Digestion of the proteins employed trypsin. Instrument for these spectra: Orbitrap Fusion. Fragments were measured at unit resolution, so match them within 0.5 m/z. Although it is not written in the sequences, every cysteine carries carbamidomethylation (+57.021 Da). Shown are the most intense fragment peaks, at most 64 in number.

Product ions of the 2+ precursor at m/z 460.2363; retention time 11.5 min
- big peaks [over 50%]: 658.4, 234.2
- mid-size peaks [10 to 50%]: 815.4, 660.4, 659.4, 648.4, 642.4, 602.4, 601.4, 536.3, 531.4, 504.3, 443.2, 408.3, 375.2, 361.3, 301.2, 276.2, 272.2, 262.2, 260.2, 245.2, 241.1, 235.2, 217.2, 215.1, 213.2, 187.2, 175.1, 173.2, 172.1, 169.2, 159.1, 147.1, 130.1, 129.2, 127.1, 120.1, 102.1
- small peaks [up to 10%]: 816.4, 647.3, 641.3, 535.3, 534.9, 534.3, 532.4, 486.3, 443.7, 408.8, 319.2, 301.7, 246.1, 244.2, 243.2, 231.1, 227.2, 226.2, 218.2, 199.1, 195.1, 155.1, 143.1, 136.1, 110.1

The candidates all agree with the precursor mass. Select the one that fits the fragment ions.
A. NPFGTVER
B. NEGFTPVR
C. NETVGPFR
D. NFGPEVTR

It is D, NFGPEVTR.

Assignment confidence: near certain
Fragment ions: 658.4 y6 | 234.2 a2 | 601.4 y5 | 659.4 y6 isotope | 120.1 immonium F | 301.2 b3-H2O | 175.1 y1 | 262.2 b2 | 504.3 y4 | 602.4 y5 isotope | 245.2 b2-NH3 | 375.2 y3 | 276.2 y2 | 486.3 y4-H2O | 641.3 y6-NH3 | 244.2 b2-H2O | 319.2 b3